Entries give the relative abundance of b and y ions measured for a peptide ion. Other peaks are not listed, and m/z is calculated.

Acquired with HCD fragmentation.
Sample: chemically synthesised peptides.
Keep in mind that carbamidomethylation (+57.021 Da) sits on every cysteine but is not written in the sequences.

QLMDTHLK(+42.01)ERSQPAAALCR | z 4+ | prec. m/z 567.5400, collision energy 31
<peaks>
771.414   100 [y13++]
676.003   97 [y17+++]
590.308   94 [y5]
593.981   94 [y15+++]
714.872   72 [y12++]
519.271   47 [y4]
560.298   47 [y14+++]
632.323   44 [y16+++]
448.234   34 [y3]
758.398   33 [y7]
629.820   23 [y11++]
661.345   22 [y6]
335.150   16 [y2]
713.698   14 [y18+++]
379.703   13 [y7++]
839.944   12 [y14++]
175.119   9 [y1]
947.981   9 [y16++]
242.150   8 [b2]
691.348   8 [b11++]
565.298   7 [y10++]
890.468   4 [y15++]
569.782   3 [b9++]
224.620   2 [y3++]
260.139   2 [y4++]
</peaks>

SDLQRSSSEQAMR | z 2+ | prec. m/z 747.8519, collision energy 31
<peaks>
646.822   100 [y11++]
175.119   10 [y1]
505.255   10 [y4]
895.394   10 [y8]
990.449   5 [b9]
</peaks>

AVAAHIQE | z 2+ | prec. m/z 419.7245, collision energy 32
<peaks>
668.336   100 [y6]
171.113   76 [b2]
526.262   42 [y4]
450.246   24 [b5]
148.060   21 [y1]
242.150   21 [b3]
597.299   16 [y5]
389.203   13 [y3]
276.119   11 [y2]
563.330   7 [b6]
767.405   7 [y7]
691.389   3 [b7]
313.187   2 [b4]
384.206   1 [y7++]
</peaks>

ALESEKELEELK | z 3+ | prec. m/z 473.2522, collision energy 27
<peaks>
617.314   100 [y10++]
552.793   30 [y9++]
673.856   22 [y11++]
185.128   21 [b2]
260.197   11 [y2]
147.113   6 [y1]
760.409   6 [y6]
518.282   5 [y4]
631.366   5 [y5]
444.755   4 [y7++]
888.504   4 [y7]
389.239   3 [y3]
509.277   2 [y8++]
787.383   2 [b7]
314.171   1 [b3]
1017.546   1 [y8]
</peaks>

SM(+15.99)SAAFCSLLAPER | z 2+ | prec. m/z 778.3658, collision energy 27
<peaks>
401.214   100 [y3]
1092.551   92 [y9]
472.251   74 [y4]
945.482   68 [y8]
1163.588   50 [y10]
785.452   36 [y7]
1234.625   31 [y11]
585.336   27 [y5]
464.181   26 [b5]
393.144   24 [b4]
322.107   17 [b3]
698.420   14 [y6]
611.249   12 [b6]
175.119   11 [y1]
1084.480   10 [b10]
1155.517   8 [b11]
771.280   7 [b7]
971.396   5 [b9]
1321.657   5 [y12]
235.075   4 [b2]
</peaks>

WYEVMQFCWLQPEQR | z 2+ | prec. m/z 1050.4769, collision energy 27
<peaks>
529.273   100 [y4]
1263.594   34 [y9]
1116.526   33 [y8]
657.331   32 [y5]
1391.652   28 [y10]
1522.693   26 [y11]
479.193   25 [b3]
770.416   16 [y6]
956.495   15 [y7]
350.150   13 [b2]
578.261   12 [b4]
303.178   10 [y2]
1750.804   9 [y13]
837.360   7 [b6]
709.301   6 [b5]
1571.681   6 [b11]
1144.459   5 [b8]
1443.622   5 [b10]
175.119   3 [y1]
984.428   3 [b7]
</peaks>

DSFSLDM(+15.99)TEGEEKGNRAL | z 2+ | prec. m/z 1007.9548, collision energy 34
<peaks>
973.506   100 [y9]
530.305   81 [y5]
658.399   59 [y6]
1102.549   46 [y10]
437.167   44 [b4]
1203.596   44 [y11]
787.442   39 [y7]
203.066   26 [b2]
350.135   23 [b3]
916.485   15 [y8]
675.820   14 [y12++]
473.283   12 [y4]
665.278   12 [b6]
733.333   11 [y13++]
833.391   10 [y15++]
359.240   9 [y3]
602.302   9 [y11++]
906.925   9 [y16++]
551.778   7 [y10++]
</peaks>

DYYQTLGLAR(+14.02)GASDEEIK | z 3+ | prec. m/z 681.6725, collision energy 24
<peaks>
737.399   100 [y14++]
882.960   87 [y16++]
801.428   86 [y15++]
630.333   56 [y12++]
686.875   40 [y13++]
279.098   39 [b2]
442.161   15 [b3]
545.280   9 [y10++]
601.822   7 [y11++]
671.267   6 [b5]
260.197   5 [y2]
570.219   5 [b4]
518.282   4 [y4]
848.400   4 [y8]
509.762   3 [y9++]
784.351   3 [b6]
147.113   2 [y1]
720.341   2 [y6]
598.309   1 [b10++]
841.373   1 [b7]
</peaks>

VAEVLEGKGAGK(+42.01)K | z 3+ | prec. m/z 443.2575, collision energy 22
<peaks>
579.330   100 [y11++]
614.848   75 [y12++]
171.113   24 [b2]
514.809   20 [y10++]
465.274   15 [y9++]
300.155   6 [b3]
344.211   5 [y7++]
408.732   4 [y8++]
502.298   3 [y5]
687.415   2 [y7]
399.224   1 [b4]
816.457   1 [y8]
929.541   1 [y9]
</peaks>

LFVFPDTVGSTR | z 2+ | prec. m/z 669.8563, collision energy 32
<peaks>
832.416   100 [y8]
261.160   76 [b2]
979.484   40 [y9]
360.228   27 [b3]
1078.553   26 [y10]
416.712   21 [y8++]
620.336   18 [y6]
490.246   12 [y9++]
735.363   8 [y7]
420.220   6 [y4]
519.289   3 [y5]
175.119   2 [y1]
363.199   2 [y3]
1225.621   2 [y11]
507.297   1 [b4]
</peaks>